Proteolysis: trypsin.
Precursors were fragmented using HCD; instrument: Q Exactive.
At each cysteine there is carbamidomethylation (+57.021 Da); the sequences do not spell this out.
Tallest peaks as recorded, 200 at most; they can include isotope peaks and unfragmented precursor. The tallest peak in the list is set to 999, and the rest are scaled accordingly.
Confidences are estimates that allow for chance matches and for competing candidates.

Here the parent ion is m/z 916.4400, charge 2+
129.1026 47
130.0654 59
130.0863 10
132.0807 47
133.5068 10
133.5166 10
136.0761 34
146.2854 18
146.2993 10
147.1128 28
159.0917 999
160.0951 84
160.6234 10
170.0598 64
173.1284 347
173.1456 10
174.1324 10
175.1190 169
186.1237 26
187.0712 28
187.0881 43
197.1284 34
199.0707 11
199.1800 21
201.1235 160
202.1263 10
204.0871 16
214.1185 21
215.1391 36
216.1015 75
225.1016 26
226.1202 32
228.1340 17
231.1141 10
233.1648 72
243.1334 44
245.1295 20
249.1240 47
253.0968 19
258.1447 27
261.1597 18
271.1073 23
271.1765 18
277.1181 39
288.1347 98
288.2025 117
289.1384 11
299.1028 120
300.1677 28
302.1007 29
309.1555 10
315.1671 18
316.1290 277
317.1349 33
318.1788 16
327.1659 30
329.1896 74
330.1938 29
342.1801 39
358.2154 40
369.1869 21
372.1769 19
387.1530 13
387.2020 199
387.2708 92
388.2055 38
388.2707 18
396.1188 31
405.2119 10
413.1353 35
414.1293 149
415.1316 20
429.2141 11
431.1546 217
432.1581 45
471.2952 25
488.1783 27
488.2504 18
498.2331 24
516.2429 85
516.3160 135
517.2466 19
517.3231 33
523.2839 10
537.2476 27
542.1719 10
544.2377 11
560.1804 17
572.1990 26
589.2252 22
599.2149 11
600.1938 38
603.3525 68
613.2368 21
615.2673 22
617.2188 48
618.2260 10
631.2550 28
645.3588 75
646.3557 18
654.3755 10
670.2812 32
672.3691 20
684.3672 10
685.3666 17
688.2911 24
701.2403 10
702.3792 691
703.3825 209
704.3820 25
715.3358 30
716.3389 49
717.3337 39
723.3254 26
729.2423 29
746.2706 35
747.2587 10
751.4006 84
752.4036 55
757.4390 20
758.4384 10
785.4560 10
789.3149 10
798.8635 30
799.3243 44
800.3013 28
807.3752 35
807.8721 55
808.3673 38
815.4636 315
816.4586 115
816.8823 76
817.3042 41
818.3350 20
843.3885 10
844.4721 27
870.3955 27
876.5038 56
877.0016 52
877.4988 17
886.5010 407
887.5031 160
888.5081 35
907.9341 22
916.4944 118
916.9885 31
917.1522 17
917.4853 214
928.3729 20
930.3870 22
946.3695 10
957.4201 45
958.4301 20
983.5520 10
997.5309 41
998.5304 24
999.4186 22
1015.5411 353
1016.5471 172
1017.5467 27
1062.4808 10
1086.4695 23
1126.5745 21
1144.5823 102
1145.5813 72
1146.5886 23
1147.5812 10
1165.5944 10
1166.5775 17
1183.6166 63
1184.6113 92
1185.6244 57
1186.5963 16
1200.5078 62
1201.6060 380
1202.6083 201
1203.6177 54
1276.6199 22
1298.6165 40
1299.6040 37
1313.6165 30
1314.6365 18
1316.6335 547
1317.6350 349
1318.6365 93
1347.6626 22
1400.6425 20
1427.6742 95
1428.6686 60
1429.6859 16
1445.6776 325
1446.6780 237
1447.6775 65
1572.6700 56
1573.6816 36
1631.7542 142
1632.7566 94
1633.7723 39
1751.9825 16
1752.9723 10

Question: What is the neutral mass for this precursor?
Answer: 1830.865 Da = 2 × (m/z − 1.00728).

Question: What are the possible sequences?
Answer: SIWEDGEEALGEEVLR
Reliability: almost certain, 99%

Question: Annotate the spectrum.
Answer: {"159.09": "W immonium", "160.10": "W immonium iso1", "173.13": "a2", "174.13": "a2 iso1", "175.12": "y1", "187.07": "int GE", "201.12": "b2", "202.13": "b2 iso1", "271.18": "y2-NH3", "288.13": "int WE-CO", "288.20": "y2", "289.14": "int WE-CO iso1", "302.10": "int EDG", "316.13": "int WE", "317.13": "int WE iso1", "369.19": "b3-H2O", "387.15": "int GEEA", "387.20": "b3", "387.27": "y3", "388.21": "b3 iso1", "388.27": "y3 iso1", "429.21": "int IWE", "431.15": "int WED", "432.16": "int WED iso1", "488.18": "int WEDG", "488.25": "a4", "498.23": "b4-H2O", "516.24": "b4", "516.32": "y4", "517.25": "b4 iso1", "517.32": "y4 iso1", "544.24": "int IWED", "645.36": "y5", "670.28": "b6-H2O", "684.37": "y6-H2O", "688.29": "b6", "702.38": "y6", "703.38": "y6 iso1", "704.38": "y6 iso2", "799.32": "b7-H2O", "807.38": "y14-H2O 2+", "807.87": "y14-NH3 2+", "808.37": "y14-NH3 2+ iso1", "815.46": "y7", "886.50": "y8", "887.50": "y8 iso1", "888.51": "y8 iso2", "907.93": "precursor-NH3 2+", "928.37": "b8-H2O", "946.37": "b8", "997.53": "y9-H2O", "998.53": "y9-H2O iso1", "1015.54": "y9", "1016.55": "y9 iso1", "1017.55": "y9 iso2", "1126.57": "y10-H2O", "1144.58": "y10", "1145.58": "y10 iso1", "1146.59": "y10 iso2", "1201.61": "y11", "1202.61": "y11 iso1", "1203.62": "y11 iso2", "1298.62": "y12-H2O", "1299.60": "y12-NH3", "1316.63": "y12", "1317.64": "y12 iso1", "1318.64": "y12 iso2", "1427.67": "y13-H2O", "1428.67": "y13-H2O iso1", "1445.68": "y13", "1446.68": "y13 iso1", "1447.68": "y13 iso2", "1631.75": "y14", "1632.76": "y14 iso1", "1633.77": "y14 iso2"}

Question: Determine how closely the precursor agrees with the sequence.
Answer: m/z calculated: 916.4391. Resulting error: +1.0 ppm.